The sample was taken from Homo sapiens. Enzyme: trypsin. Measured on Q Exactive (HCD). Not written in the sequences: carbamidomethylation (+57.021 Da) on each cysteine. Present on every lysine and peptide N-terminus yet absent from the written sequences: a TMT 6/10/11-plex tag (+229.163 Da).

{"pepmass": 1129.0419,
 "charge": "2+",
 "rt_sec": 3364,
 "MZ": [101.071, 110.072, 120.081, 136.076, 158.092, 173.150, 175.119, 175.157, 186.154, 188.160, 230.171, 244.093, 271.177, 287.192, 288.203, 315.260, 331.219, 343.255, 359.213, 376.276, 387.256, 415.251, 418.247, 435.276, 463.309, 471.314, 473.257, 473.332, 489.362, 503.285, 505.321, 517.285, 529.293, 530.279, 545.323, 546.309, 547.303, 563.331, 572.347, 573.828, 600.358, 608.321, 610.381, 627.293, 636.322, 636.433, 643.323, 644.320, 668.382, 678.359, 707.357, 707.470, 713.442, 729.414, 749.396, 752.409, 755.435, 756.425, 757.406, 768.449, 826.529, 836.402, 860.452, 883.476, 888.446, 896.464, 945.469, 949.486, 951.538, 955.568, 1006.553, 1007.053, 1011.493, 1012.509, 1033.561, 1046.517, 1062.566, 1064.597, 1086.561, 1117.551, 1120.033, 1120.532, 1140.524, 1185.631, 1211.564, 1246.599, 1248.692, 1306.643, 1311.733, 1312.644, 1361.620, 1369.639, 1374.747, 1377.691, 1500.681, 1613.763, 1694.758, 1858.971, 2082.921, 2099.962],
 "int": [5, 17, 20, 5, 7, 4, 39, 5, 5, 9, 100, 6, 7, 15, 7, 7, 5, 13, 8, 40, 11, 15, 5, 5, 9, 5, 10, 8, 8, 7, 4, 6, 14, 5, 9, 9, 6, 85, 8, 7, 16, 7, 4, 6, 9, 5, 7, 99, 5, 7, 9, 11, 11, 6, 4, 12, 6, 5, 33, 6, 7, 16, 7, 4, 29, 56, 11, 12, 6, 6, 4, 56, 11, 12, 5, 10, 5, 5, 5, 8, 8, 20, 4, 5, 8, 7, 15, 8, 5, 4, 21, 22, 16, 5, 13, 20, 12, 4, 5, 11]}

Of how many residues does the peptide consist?
Its length is 18 residues.

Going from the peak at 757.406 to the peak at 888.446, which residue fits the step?
Spacing 131.040 -> methionine (M), residue mass 131.040.

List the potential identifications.
* GQNDLMGTAEDFADQFLR - very high, 99%

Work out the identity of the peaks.
230.17	whole tag
644.32	b4
563.33	y4
896.46	y7
175.12	y1
757.41	b5
888.45	b6
1369.64	y12
1361.62	b11
1613.76	y14
120.08	Imm-F
1120.53	precursor-NH3++
287.19	b1
415.25	b2
529.29	b3
1500.68	y13
1694.76	b14
387.26	a2
945.47	b7
1011.49	y8
1046.52	b8
546.31	y4-NH3
545.32	y4-H2O
1117.55	b9
1120.03	precursor-H2O++
1211.56	y10
271.18	y2-NH3
1246.60	b10
158.09	y1-NH3
678.36	y5
860.45	a6
288.20	y2
627.29	b4-NH3
244.09	int(DQ)
729.41	a5
418.25	y3-NH3
101.07	Imm-Q
435.28	y3
749.40	y6
1140.52	y9

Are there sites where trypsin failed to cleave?
No.

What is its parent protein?
Surfeit locus protein 4 (SURF4, O15260), residues 2 to 19.

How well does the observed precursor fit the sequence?
Calc. m/z 1129.0415, error +0.4 ppm.

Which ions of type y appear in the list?
y1, y2, y3, y4, y5, y6, y7, y8, y9, y10, y12, y13 and y14.